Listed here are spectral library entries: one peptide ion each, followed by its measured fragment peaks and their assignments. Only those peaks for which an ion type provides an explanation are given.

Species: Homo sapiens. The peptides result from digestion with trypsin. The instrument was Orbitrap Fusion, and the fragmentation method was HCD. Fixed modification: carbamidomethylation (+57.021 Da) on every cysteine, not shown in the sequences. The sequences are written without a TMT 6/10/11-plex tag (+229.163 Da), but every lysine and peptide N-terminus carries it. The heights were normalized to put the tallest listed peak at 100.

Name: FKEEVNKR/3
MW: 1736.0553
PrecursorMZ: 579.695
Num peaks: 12
175.119 24 y1
230.170 26 cleaved tag
315.200 5 y3-NH3++
373.248 22 y4++
432.272 5 b3++
437.768 19 y5++
496.794 6 b4++
573.689 13 prec-H2O+++
574.018 100 prec-NH3+++
680.918 5 y7++
863.542 12 b3
992.585 11 b4
Certainty: high, 90%

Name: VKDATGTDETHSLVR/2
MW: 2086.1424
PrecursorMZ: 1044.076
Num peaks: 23
175.119 34 y1
230.170 68 cleaved tag
329.239 18 b1
686.498 19 b2
712.410 19 y6
801.525 88 b3
807.432 16 b11++
841.454 89 y7
850.946 29 b12++
872.562 12 b4
879.962 15 y14++
898.484 13 b13-H2O++
957.020 18 b14++
957.523 23 b14++ isotope
1035.073 100 prec-H2O++
1114.546 18 y10
1215.598 12 y11
1246.701 65 b8
1286.630 92 y12
1375.745 29 b9
1401.657 20 y13
1402.659 21 y13 isotope
1758.924 25 y14
Certainty: very high, 99%

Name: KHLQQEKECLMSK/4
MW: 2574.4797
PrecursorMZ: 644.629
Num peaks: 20
110.071 36 imm(H)
230.170 100 cleaved tag
362.745 53 b2++
376.275 52 y1
419.290 54 b3++
463.308 34 y2
483.318 23 b4++
570.350 36 b8+++
611.867 21 b6++
640.126 25 prec-H2O++++
640.371 75 prec-NH3++++
640.625 68 prec-NH3++++ isotope
677.388 37 y7++
741.905 32 y8++
805.937 40 y9++
867.466 24 y5
869.965 62 y10++
870.467 76 y10++ isotope
926.504 30 y11++
995.035 34 y12++
Certainty: very high, 99%